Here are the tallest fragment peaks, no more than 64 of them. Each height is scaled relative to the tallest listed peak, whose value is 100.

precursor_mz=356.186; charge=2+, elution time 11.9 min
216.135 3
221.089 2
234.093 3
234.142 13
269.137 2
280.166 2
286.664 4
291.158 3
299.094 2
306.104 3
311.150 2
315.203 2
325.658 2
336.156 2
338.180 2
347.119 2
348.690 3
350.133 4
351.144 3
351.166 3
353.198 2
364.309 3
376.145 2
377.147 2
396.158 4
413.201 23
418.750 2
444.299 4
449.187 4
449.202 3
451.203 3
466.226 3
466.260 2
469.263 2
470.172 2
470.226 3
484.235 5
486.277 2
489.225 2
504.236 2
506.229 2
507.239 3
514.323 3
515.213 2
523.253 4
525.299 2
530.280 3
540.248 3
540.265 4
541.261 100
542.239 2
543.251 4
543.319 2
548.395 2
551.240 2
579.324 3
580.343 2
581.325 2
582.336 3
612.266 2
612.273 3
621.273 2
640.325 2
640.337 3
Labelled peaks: y2 234.14, y4 484.24, y5 541.26, y6 640.33, y2-H2O 216.14, y4-H2O 466.23, y5-H2O 523.25
Matches:
1) AVGYSSK, probability 90%
Chemical formula: C31H50N8O11
Theoretical neutral mass: 710.3599 Da
Share of listed intensity explained: 44%
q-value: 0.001
Source protein: Peptidase C39-like domain-containing protein (NEF87_000161, A0ABY6HMT6)
Taxon: Candidatus Lokiarchaeum
Observed mass: 710.357 Da
Stretches of unproven order: Y4-S5, S6-K7

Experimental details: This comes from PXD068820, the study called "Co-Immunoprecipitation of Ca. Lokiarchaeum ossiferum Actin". Organism(s): Candidatus Lokiarchaeum ossiferum. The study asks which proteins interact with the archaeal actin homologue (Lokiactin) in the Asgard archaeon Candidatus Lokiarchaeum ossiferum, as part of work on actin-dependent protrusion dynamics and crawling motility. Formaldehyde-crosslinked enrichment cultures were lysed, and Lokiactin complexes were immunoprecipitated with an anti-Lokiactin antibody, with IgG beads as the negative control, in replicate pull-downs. Experimental condition: material: formaldehyde-crosslinked cell lysate; treatment: anti-Lokiactin antibody pull-down; extract: immunoprecipitation, on-bead digest. Protease for the digest: trypsin. The measurements were made on timsTOF HT.